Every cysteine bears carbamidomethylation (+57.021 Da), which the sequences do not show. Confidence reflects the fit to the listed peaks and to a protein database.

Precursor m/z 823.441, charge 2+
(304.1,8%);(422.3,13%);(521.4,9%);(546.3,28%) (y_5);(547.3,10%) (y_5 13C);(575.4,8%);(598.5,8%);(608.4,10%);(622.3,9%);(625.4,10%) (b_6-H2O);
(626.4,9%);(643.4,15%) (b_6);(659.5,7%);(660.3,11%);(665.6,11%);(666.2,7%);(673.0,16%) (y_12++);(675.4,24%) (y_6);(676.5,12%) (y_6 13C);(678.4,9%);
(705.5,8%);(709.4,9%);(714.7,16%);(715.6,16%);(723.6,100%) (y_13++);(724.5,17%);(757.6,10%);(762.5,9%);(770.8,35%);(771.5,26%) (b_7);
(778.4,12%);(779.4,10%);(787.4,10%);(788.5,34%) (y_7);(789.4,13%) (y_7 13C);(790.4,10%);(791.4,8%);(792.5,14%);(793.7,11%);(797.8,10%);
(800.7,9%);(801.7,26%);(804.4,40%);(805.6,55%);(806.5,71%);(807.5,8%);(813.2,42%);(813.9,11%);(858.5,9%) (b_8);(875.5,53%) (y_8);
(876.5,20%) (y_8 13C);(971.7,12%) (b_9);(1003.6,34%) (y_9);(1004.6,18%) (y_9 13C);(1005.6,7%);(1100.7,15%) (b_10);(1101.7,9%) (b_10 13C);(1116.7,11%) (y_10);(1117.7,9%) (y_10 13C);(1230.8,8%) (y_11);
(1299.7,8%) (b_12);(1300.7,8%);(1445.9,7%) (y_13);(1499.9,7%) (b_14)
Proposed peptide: TVTNNLKSLEAQAEK
Assignment confidence: 0.99
Modified residues: none
Elemental formula: C69H120N20O26
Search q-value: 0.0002
Protein: Tropomyosin alpha-1 chain (TPM1, P09493)
Protein positions: 199-213
Taxon: Homo sapiens
Residues whose order the peaks leave open: T1-V2, A11-Q12, A13-E14

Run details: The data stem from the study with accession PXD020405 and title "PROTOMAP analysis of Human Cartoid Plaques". This one is from Homo sapiens. Experimental condition: material: carotid atherosclerotic plaque tissue; clinical group: carotid atherosclerosis; method: SDS-PAGE in-gel tryptic digest, label-free LC-MS/MS; fraction: gel band 15. Peptides were produced with trypsin as the protease. How were the ions fragmented? By CID. MS2 resolution: low (0.5 m/z tolerance).